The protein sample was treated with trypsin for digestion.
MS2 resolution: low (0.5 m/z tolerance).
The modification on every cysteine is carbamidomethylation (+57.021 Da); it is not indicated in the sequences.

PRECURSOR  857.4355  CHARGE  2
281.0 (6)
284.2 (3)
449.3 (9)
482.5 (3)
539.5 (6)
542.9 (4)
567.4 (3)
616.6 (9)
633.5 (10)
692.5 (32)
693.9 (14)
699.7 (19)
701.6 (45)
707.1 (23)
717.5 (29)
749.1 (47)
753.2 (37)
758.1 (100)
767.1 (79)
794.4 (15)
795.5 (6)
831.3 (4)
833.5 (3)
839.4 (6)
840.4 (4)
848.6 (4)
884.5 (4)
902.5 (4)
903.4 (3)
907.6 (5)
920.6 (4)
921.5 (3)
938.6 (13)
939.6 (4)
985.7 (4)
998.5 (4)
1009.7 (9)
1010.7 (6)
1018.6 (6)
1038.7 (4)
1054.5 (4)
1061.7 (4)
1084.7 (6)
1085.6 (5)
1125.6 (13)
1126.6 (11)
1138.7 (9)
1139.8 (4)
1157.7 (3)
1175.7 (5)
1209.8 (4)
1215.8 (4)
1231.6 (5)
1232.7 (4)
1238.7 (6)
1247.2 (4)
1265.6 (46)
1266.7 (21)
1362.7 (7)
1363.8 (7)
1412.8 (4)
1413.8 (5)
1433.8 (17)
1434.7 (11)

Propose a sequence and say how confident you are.
1) STIFPNFIGHTFAVY (99%)

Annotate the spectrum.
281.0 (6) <y2>
284.2 (3) <b3-H2O>
449.3 (9) <b4>
482.5 (3) <?>
539.5 (6) <?>
542.9 (4) <?>
567.4 (3) <?>
616.6 (9) <?>
633.5 (10) <y11++>
692.5 (32) <?>
693.9 (14) <?>
699.7 (19) <?>
701.6 (45) <?>
707.1 (23) <y12++>
717.5 (29) <b13++>
749.1 (47) <?>
753.2 (37) <?>
758.1 (100) <b14-H2O++>
767.1 (79) <b14++>
794.4 (15) <y7>
795.5 (6) <y7 iso1>
831.3 (4) <?>
833.5 (3) <?>
839.4 (6) <?>
840.4 (4) <?>
848.6 (4) <prec-H2O++>
884.5 (4) <?>
902.5 (4) <b8-H2O>
903.4 (3) <?>
907.6 (5) <y8>
920.6 (4) <b8>
921.5 (3) <b8 iso1>
938.6 (13) <?>
939.6 (4) <?>
985.7 (4) <?>
998.5 (4) <?>
1009.7 (9) <?>
1010.7 (6) <?>
1018.6 (6) <?>
1038.7 (4) <?>
1054.5 (4) <y9>
1061.7 (4) <?>
1084.7 (6) <?>
1085.6 (5) <?>
1125.6 (13) <?>
1126.6 (11) <?>
1138.7 (9) <?>
1139.8 (4) <?>
1157.7 (3) <?>
1175.7 (5) <?>
1209.8 (4) <?>
1215.8 (4) <?>
1231.6 (5) <?>
1232.7 (4) <?>
1238.7 (6) <?>
1247.2 (4) <?>
1265.6 (46) <y11>
1266.7 (21) <y11 iso1>
1362.7 (7) <b12>
1363.8 (7) <b12 iso1>
1412.8 (4) <y12>
1413.8 (5) <?>
1433.8 (17) <b13>
1434.7 (11) <b13 iso1>